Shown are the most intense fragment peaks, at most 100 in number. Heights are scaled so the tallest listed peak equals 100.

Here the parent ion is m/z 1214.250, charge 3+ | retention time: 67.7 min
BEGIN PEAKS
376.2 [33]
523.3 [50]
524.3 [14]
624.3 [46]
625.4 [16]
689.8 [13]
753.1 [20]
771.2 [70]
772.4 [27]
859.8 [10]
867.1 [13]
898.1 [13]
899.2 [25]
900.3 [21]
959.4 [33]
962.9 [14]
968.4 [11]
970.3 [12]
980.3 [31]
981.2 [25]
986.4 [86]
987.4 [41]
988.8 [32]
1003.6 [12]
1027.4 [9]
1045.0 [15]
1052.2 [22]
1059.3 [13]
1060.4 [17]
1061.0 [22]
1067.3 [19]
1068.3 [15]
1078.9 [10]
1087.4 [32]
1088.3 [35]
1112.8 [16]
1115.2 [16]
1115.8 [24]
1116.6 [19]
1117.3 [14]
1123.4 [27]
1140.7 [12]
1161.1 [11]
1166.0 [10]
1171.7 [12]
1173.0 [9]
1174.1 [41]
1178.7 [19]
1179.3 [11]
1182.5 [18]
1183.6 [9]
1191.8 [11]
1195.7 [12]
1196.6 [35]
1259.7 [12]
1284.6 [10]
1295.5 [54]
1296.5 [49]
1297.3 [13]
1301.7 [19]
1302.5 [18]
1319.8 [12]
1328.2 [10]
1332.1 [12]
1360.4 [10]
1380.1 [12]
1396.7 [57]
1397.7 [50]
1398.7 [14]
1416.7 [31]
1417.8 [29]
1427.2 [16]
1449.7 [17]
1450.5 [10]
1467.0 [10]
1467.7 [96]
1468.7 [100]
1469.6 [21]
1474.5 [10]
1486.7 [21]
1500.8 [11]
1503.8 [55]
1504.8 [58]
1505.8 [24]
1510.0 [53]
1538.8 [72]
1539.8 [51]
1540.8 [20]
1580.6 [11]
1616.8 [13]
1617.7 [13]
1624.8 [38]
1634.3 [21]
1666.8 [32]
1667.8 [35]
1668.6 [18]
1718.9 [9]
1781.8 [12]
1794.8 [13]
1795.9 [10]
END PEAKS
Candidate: [TMT6plex]-DEYDDLSDLTAAQQETLSDWESQFTFK[TMT6plex]
Confidence: 99%
Formula: C155[13C]8H240N34[15N]2O58 | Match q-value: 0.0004 | Protein: Membrane-associated progesterone receptor component 1 (PGRMC1, O00264) | Protein positions: 137-163 | Neutral mass: 3639.728 Da | Residues whose order the peaks leave open: D1-L6, E15-T16, S22-Q23
Assigned peaks:
- y1, 376.2
- y2, 523.3
- y3, 624.3
- y4, 771.2
- y6, 986.4
- y7, 1115.8
- y8, 1301.7
- y9, 1416.7
- y10, 1503.8
- y11, 1616.8
- y15(2+), 1052.2
- y16(2+), 1087.4
- y17(2+), 1123.4
- b6, 980.3
- b7, 1067.3
- b8, 1182.5
- b9, 1295.5
- b10, 1396.7
- b11, 1467.7
- b12, 1538.8
- b13, 1666.8
- b14, 1794.8
- b14(2+), 898.1
- b21(2+), 1328.2
- y8-17, 1284.6
- y10-17, 1486.7
- b11-18, 1449.7
- y2 iso1, 524.3
- y3 iso1, 625.4
- y4 iso1, 772.4
- y6 iso1, 987.4
- b7 iso1, 1068.3
- b8 iso1, 1183.6
- b9 iso1, 1296.5
- y8 iso1, 1302.5
- b10 iso1, 1397.7
- y9 iso1, 1417.8
- b11-18 iso1, 1450.5
- b11 iso1, 1468.7
- y10 iso1, 1504.8
- b12 iso1, 1539.8
- y11 iso1, 1617.7
- b13 iso1, 1667.8
- b14 iso1, 1795.9

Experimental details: The sample derives from Homo sapiens. Sample conditions: material: cells (streptavidin-enriched proximity-labeled proteins); genotype: doxycycline-inducible AT1R-APEX overexpression; extract: biotin-streptavidin enrichment; method: TMT multiplexed labeling, Orbitrap. Digestion protease: trypsin. MS2 fragmentation method: CID. The fragment scans are low resolution (about ±0.5 m/z).